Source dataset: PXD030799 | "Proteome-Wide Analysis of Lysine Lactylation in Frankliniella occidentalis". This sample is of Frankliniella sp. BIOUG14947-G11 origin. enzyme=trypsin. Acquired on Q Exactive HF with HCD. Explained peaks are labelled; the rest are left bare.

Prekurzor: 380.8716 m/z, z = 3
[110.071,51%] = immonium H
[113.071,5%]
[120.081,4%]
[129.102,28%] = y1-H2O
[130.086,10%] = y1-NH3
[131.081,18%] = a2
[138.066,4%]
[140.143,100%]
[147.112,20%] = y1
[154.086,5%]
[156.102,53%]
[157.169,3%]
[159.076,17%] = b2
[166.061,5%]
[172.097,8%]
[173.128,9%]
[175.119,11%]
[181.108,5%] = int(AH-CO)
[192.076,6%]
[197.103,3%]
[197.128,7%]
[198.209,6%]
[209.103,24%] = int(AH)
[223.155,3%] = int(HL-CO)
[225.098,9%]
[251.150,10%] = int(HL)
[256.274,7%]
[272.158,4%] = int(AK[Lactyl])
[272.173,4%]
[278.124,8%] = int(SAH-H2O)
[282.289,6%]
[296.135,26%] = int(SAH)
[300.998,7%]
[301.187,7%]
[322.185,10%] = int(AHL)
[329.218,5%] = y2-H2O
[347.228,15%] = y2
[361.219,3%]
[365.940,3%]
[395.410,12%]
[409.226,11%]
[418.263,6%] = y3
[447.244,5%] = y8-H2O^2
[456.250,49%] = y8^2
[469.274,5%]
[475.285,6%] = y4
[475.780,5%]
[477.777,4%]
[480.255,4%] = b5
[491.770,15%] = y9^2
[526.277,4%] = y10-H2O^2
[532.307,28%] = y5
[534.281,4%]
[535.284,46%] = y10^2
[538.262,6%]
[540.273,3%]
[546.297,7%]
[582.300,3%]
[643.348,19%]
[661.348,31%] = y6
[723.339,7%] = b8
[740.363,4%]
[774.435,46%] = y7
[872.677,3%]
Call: ASAHLEGGAK[Lactyl]K
How sure: very likely, 90%
PTMs: lactylation on K10; Precursor mass error: -0.5 ppm; Bonds covered: 10 of 10; Observed mass: 1139.593 Da